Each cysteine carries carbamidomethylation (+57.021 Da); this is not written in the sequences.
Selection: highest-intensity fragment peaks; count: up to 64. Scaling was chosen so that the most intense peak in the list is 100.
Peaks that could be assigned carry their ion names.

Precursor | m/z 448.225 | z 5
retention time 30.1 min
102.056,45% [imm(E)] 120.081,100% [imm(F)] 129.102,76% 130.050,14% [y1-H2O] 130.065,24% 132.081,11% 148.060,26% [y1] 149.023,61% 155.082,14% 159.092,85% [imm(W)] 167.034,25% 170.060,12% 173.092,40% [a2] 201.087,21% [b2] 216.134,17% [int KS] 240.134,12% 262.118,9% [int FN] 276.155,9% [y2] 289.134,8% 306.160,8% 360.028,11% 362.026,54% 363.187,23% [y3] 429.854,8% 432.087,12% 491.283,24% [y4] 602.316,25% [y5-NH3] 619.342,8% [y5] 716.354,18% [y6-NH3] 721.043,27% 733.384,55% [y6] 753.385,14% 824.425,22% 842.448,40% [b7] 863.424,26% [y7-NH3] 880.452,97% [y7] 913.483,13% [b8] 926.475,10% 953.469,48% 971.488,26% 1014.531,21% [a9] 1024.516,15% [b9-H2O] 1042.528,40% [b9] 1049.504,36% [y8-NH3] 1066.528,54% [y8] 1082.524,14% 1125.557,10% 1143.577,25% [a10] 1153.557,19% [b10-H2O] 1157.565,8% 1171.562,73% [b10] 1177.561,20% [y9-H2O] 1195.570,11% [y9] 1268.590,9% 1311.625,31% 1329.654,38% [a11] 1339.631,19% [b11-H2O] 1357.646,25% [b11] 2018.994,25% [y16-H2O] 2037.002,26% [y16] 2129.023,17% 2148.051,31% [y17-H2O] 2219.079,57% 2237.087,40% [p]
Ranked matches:
* AEKNRKDAEEWFNQKSKE 99%
Modifications: none | Chemical formula: C96H149N29O33 | Intensity explained: 66% | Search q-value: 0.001 | Protein: Keratin, type I cytoskeletal 10 (Krt10, P02535) | Location: 327-344 | Species: Mus musculus

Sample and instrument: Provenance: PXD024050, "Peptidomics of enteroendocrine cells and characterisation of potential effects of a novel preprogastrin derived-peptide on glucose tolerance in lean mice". Material from Mus musculus was analysed. Data were acquired on peptides that had not been treated with a protease. Data acquired on Q Exactive.